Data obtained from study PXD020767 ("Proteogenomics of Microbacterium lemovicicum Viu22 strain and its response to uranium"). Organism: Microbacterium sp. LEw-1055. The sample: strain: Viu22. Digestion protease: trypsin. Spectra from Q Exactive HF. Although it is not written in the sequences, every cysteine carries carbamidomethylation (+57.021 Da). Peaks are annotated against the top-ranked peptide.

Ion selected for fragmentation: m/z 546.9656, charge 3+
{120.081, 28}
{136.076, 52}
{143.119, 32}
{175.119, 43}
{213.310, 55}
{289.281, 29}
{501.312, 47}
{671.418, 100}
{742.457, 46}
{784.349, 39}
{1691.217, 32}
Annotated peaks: y1 +R at 175.12; y4 +NVL at 501.31; y6 +GL at 671.42; y7 +A at 742.46; b8 at 784.35
Assignment: [Gln->pyro-Glu]-QATKDAGEIAGLNVLR (prob. 90%)
Mods: cyclisation to pyroglutamate on the N-terminus | Molecular formula: C70H119N21O24 | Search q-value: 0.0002 | Observed mass: 1637.875 Da | Residues whose order the peaks leave open: Q1-E8, G11-L12, N13-L15